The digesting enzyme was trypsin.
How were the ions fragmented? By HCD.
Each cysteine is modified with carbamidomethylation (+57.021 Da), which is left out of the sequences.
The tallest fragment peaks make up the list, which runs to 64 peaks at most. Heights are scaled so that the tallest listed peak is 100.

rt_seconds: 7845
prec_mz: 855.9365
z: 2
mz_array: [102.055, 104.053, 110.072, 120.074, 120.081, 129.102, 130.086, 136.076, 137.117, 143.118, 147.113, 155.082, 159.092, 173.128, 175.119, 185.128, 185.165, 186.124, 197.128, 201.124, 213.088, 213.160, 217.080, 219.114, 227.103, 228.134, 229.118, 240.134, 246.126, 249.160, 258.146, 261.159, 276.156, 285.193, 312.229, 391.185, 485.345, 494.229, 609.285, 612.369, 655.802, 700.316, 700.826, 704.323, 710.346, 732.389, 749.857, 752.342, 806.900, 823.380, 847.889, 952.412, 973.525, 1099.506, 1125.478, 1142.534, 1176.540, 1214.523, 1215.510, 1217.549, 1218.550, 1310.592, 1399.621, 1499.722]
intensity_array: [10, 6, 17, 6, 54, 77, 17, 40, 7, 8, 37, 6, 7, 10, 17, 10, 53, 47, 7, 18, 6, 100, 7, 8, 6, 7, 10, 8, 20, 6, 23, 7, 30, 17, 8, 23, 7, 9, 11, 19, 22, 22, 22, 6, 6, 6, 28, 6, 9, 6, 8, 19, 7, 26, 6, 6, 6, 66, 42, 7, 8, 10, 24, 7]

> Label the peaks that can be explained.
102.055 immonium E, 120.081 immonium F, 129.102 y1-18, 130.086 y1-17, 147.113 y1, 185.165 a2, 186.124 internal GK, 213.160 b2, 219.114 internal AF, 258.146 y2-18, 276.156 y2, 285.193 internal VGK, 312.229 b3, 391.185 y3, 609.285 y5, 612.369 b6, 700.316 y12^2, 749.857 y13^2, 823.380 y7, 952.412 y8, 1099.506 y9, 1214.523 y10, 1399.621 y12

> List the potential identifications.
VLVGKN[Deamidated]FEDVAFDEK [secure, 99%]

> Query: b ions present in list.
b2, b3 and b6.

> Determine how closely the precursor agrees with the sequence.
Error +4.2 ppm vs. calculated m/z 855.9329.

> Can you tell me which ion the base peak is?
Peak m/z 213.160 -> b2: the first 2 residues (VL), charge 1+.